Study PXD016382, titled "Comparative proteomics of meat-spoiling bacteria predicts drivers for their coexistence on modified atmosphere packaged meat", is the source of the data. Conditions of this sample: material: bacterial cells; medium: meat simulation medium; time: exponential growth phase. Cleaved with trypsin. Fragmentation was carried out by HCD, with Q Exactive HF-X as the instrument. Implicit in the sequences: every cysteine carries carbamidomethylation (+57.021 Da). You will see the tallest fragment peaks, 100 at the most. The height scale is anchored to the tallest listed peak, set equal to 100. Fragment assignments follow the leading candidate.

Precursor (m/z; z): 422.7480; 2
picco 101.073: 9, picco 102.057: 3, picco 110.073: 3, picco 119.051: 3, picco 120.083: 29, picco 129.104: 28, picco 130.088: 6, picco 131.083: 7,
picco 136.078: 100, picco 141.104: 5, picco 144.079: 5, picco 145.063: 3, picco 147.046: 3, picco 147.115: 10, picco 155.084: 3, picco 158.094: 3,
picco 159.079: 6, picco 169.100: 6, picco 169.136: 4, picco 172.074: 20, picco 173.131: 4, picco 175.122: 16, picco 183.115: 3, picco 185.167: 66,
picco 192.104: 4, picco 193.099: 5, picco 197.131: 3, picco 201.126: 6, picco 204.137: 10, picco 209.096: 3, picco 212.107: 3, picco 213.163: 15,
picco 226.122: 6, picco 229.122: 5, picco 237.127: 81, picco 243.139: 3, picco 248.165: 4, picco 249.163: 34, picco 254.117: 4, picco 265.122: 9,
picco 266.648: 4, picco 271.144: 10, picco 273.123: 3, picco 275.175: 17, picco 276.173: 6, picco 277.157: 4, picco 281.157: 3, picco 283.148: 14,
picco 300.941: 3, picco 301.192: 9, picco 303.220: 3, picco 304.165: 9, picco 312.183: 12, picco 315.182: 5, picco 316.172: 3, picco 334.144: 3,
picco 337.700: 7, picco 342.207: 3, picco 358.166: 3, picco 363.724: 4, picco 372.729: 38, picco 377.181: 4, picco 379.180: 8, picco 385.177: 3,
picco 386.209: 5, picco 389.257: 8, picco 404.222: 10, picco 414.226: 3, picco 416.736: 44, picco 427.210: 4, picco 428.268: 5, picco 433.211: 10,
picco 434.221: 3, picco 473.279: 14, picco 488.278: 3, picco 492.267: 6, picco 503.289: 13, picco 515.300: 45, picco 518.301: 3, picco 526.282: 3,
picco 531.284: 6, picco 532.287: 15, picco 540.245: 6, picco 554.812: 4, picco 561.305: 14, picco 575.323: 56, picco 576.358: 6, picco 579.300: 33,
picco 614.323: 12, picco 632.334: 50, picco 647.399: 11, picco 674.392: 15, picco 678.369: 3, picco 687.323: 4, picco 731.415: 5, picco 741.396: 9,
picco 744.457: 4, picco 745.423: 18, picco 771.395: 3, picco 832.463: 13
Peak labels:
imm E 102.057
y(1)-H2O 129.104
y(1)-NH3 130.088
y(1) 147.115
a(2) 185.167
y(2) 204.137
b(2) 213.163
y(3) 275.175
b(3) 342.207
int. EVE 358.166
y(4)-H2O 386.209
y(4) 404.222
y(5) 503.289
y(6)-H2O 614.323
y(6) 632.334
y(7) 745.423
Best candidate: VIEVEAGK
Reliability: 99%
PTMs: none
Calculated monoisotopic mass: 843.4702 Da
Mass error: +13.3 ppm
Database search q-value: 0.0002
Protein's organism: Brochothrix thermosphacta
Likely also present: NGVGELTR [z=2] - b(2) 172.074, y(1) 175.122, b(3) 271.144, y(2) 276.173, y(3) 389.257, y(4) 518.301, y(5) 575.323, y(6) 674.392, y(7) 731.415